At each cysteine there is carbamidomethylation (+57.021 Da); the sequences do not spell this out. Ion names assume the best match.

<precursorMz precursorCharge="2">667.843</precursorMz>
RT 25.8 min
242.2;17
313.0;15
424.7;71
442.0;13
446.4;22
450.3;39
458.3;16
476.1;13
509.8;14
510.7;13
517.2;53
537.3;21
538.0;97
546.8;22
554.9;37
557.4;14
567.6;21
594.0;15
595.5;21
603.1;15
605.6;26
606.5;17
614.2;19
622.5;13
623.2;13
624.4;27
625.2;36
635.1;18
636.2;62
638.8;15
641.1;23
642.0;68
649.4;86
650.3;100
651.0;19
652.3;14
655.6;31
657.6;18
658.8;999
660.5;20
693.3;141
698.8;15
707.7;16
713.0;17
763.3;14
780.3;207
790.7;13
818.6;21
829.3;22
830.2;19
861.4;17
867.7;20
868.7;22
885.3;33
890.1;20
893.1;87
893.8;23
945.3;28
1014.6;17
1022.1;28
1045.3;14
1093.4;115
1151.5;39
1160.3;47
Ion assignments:
- 658.8: precursor-H2O++
- 780.3: y7
- 693.3: y6
- 1093.4: y10
- 538.0: b5-NH3 or y10-H2O++
- 893.1: y8
- 642.0: b6
- 636.2: y5
- 1160.3: b11
- 450.3: y3
- 625.2: b6-NH3
- 885.3: b9
- 624.4: b6-H2O
- 537.3: b5-H2O
Leading candidate: QIAELSGGEFQR
Confidence in the match: 99%
Alternatives: -
Modified residues: none
Chemical formula: C57H91N17O20
Calculated monoisotopic mass: 1333.6626 Da
Explained intensity: 62%
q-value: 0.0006
From protein: Zinc transport system ATP-binding protein (C8U37_10215, A0A2T5IQ06)
Residues: 136-147
Stretches of unproven order: Q1-I2, A3-E4, G8-E9, F10-Q11

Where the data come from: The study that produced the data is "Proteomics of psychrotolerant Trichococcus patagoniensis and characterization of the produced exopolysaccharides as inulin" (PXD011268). organism=Trichococcus patagoniensis. Conditions of this sample: strain: DSM 18806T; material: cells; treatment: growth at 0 °C; extract: French press lysate, in-gel tryptic digest; fraction: gel slice c. The proteins underwent trypsin digestion. The instrument in this experiment was LTQ Orbitrap; ions were fragmented by CID. Fragment masses are of low resolution, good to about 0.5 m/z.